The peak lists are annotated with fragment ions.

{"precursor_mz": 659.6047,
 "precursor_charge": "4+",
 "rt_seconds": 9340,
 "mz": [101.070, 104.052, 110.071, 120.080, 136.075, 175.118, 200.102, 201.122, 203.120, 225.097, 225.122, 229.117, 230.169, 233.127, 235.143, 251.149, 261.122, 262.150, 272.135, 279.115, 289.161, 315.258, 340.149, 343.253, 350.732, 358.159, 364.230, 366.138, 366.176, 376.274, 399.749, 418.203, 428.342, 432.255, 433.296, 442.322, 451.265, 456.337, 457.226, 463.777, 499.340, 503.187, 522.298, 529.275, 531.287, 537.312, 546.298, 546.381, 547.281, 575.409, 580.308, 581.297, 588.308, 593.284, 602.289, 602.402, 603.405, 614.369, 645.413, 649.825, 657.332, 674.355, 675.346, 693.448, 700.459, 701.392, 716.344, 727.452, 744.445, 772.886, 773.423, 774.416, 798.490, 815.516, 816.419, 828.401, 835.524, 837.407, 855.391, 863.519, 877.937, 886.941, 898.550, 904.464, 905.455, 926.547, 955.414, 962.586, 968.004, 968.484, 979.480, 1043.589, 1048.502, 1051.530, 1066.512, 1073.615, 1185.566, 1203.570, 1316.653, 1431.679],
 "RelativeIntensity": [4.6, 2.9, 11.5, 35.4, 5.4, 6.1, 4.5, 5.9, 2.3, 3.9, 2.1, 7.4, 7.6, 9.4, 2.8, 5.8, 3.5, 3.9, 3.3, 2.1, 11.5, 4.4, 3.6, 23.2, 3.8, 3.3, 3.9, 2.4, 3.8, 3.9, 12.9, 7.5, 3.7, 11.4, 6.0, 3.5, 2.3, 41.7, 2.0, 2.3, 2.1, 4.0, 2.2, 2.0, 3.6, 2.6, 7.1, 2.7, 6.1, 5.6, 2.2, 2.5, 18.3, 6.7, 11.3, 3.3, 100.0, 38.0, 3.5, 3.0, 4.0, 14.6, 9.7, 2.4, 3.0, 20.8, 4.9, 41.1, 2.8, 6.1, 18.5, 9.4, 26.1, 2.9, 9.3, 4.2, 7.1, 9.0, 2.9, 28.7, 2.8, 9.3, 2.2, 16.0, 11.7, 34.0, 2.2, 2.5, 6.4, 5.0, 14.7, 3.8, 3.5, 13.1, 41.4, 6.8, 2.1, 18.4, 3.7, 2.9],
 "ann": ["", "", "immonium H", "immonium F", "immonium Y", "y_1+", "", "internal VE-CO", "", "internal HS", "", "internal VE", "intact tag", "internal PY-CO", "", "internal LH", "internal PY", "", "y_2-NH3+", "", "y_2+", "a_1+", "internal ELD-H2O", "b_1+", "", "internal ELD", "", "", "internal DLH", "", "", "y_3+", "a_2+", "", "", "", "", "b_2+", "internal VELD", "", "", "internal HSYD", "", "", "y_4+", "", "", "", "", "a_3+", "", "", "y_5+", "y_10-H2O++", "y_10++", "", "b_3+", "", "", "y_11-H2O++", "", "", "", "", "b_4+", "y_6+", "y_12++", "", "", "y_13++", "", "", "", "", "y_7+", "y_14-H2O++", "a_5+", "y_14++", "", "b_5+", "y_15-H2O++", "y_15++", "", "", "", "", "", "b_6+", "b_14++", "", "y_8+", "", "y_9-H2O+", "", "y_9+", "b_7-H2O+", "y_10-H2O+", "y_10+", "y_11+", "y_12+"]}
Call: (tmt)-LIFPYVELDLHSYDLGIENR
Probability correct: 99%
Could also be: nothing close
Modifications: a TMT 6/10/11-plex tag on the N-terminus
Chemical formula: C120[13C]4H188N27[15N]O35
Mass error: +0.0 ppm
Bonds covered: 19 of 19
Precursor neutral mass: 2634.390 Da
Residues the ladder does not order: none
Likely co-fragmented peptide: (tmt)-IVGDLAQFMVQNGLSR (3+, m/z 659.70): 262.150 is y_2+, 432.255 is y_4+, 442.322 is b_2+, 499.340 is b_3+, 546.298 is y_5+, 614.369 is b_4+, 674.355 is y_6+, 727.452 is b_5+, 773.423 is y_7+, 798.490 is b_6+, 904.464 is y_8+, 926.547 is b_7+, 1051.530 is y_9+

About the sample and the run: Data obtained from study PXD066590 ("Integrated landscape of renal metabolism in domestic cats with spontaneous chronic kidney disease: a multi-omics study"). The biological material was derived from Felis catus. Tissue bead-beaten in RIPA, spiked with beta-lactoglobulin, reduced, alkylated, acetone precipitated, trypsin/Lys-C digested, TMT 6-plex labelled, pooled, RP and SCX cleaned; nanoLC-MS/MS on Orbitrap Fusion Lumos, three injections per TMT set. Recorded for this sample: material: kidney cortex. Cleaved with trypsin. The spectra were recorded on Orbitrap Fusion Lumos.